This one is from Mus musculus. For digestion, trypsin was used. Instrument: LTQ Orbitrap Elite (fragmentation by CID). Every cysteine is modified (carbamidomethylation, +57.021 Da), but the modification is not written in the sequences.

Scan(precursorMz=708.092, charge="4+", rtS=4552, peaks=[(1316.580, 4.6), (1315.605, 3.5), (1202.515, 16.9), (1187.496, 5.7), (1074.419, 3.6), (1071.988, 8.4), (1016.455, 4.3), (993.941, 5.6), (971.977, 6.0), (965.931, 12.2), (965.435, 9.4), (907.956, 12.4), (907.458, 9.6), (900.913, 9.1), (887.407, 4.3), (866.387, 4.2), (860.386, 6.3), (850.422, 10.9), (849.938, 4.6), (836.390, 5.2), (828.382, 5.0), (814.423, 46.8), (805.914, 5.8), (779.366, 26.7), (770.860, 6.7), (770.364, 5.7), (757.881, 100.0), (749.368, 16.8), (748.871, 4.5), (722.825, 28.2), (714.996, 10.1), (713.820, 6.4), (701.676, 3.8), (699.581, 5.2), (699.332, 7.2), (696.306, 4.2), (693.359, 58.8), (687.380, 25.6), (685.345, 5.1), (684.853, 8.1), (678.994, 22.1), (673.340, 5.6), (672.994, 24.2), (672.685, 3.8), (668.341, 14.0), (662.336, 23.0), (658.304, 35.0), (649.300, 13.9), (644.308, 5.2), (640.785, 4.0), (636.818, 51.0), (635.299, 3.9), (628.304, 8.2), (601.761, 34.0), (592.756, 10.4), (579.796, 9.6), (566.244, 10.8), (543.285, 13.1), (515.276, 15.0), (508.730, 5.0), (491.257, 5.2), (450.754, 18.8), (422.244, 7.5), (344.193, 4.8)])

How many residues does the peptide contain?
Peptide length = 25 residues.

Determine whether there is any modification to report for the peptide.
No modification to report.

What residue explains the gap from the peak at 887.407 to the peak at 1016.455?
The gap equals 129.048 and corresponds to glutamate (E), which has a residue mass of 129.043.

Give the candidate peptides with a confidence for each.
KIDGTNEEEDAIELNEEGRPVQTSR
Probability correct: 0.99
Not ruled out: none close

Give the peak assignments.
491.26 y4
687.38 y6
344.19 y6 2+
422.24 y7 2+
450.75 y8 2+
579.80 y10 2+
636.82 y11 2+
693.36 y12 2+
757.88 y13 2+
814.42 y14 2+
543.29 y14 3+
849.94 y15 2+
907.46 y16 2+
971.98 y17 2+
887.41 b8
1016.46 b9
508.73 b9 2+
566.24 b10 2+
1202.52 b11
601.76 b11 2+
1315.61 b12
658.30 b12 2+
722.83 b13 2+
779.37 b14 2+
836.39 b15 2+
900.91 b16 2+
965.44 b17 2+
993.94 b18 2+
1071.99 b19 2+
715.00 b19 3+
628.30 y11-NH3 2+
684.85 y12-NH3 2+
748.87 y13-H2O 2+
749.37 y13-NH3 2+
805.91 y14-NH3 2+
592.76 b11-H2O 2+
649.30 b12-H2O 2+
713.82 b13-H2O 2+
770.36 b14-H2O 2+
770.86 b14-NH3 2+
907.96 y16 2+ isotope
965.93 b17 2+ isotope

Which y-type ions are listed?
y4, y6, y7, y8, y10, y11, y12, y13, y14, y15, y16 and y17.

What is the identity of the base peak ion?
Assignment for m/z 757.881: y13 2+, i.e. the last 13 residues (ELNEEGRPVQTSR), charge 2+.

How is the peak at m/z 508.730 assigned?
m/z 508.730 is due to b9 2+, that is, the first 9 residues (KIDGTNEEE), charge 2+.

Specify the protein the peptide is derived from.
Vesicular glutamate transporter 3 (Slc17a8, Q8BFU8), residues 35 to 59.